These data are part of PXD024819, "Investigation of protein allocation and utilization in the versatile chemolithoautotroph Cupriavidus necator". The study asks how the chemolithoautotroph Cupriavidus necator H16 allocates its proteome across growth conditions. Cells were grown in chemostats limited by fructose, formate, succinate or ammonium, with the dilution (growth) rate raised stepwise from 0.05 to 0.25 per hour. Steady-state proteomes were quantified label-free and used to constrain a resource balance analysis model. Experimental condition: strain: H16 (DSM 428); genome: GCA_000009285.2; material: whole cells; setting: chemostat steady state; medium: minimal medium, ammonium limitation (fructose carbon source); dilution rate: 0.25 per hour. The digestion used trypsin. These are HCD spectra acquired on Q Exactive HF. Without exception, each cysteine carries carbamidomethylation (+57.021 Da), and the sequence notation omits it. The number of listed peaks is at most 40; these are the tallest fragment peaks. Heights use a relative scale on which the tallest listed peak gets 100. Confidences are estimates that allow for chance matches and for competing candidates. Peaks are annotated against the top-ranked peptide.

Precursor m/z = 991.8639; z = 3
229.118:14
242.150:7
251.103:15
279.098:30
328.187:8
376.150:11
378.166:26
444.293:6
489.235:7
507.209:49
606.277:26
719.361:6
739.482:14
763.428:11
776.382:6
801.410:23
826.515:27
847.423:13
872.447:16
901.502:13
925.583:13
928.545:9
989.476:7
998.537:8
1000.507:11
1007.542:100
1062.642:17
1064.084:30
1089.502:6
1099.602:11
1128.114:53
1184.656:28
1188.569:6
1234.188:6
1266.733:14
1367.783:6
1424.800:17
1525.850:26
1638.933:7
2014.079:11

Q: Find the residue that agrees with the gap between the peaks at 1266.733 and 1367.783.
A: The match is threonine (T): gap 101.050, residue mass 101.048.

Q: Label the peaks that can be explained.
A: 444.293 = y4, 739.482 = y7, 826.515 = y8, 925.583 = y9, 1062.642 = y10, 1266.733 = y12, 1367.783 = y13, 1424.800 = y14, 1525.850 = y15, 763.428 = y15++, 1638.933 = y16, 901.502 = y17++, 2014.079 = y19, 1007.542 = y19++, 1064.084 = y20++, 1099.602 = y21++, 1128.114 = y22++, 1184.656 = y23++, 1234.188 = y24++, 279.098 = b2, 378.166 = b3, 507.209 = b4, 606.277 = b5, 719.361 = b6, 776.382 = b7, 847.423 = b8, 998.537 = y19-H2O++, 251.103 = a2, 229.118 = VE internal, 242.150 = LGA internal, 328.187 = VEV internal, 376.150 = PDY internal, 489.235 = LPDY internal

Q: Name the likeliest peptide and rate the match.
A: DYVEVLGALPDYITGTGFHVSPVVGLVR 0.99

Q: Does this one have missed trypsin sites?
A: Zero.

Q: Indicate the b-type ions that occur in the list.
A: b2, b3, b4, b5, b6, b7 and b8.

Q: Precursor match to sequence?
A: The deviation from the calculated m/z of 991.8622 is +1.7 ppm.